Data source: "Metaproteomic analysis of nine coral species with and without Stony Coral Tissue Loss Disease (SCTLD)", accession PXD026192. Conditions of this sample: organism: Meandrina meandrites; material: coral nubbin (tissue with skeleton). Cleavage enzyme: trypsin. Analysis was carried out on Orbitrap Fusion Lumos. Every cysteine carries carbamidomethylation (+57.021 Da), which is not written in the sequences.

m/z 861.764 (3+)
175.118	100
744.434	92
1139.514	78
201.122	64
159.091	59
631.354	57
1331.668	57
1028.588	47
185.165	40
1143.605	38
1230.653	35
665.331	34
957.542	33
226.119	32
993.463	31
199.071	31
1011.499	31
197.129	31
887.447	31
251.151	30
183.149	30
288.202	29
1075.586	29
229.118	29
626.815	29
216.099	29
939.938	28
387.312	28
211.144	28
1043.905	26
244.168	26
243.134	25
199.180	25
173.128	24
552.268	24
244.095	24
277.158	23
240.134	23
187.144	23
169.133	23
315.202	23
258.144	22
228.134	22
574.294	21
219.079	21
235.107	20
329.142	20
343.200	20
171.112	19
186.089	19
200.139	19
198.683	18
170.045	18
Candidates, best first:
* LHDDLACSVAGITSDANVLTNQLR | very high
Modified residues: only the fixed ones | Elemental formula: C107H179N33O39S | Intensity explained: 45% | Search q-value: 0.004 | Precursor neutral mass: 2582.270 Da | Order taken from the database: L1-H2, D3-A6, C7-G11, N17-V18, T20-Q22
Assigned peaks: 175.118 (y1); 744.434 (y6); 1139.514 (b11); 631.354 (y5); 1331.668 (y12); 1028.588 (y9); 1143.605 (y10); 1230.653 (y11); 665.331 (b6); 957.542 (y8); 993.463 (b9-H2O); 251.151 (b2); 288.202 (y2); 626.815 (b12²⁺); 240.134 (internal SVA-H2O); 258.144 (internal SVA); 228.134 (internal VAG); 343.200 (internal AGIT)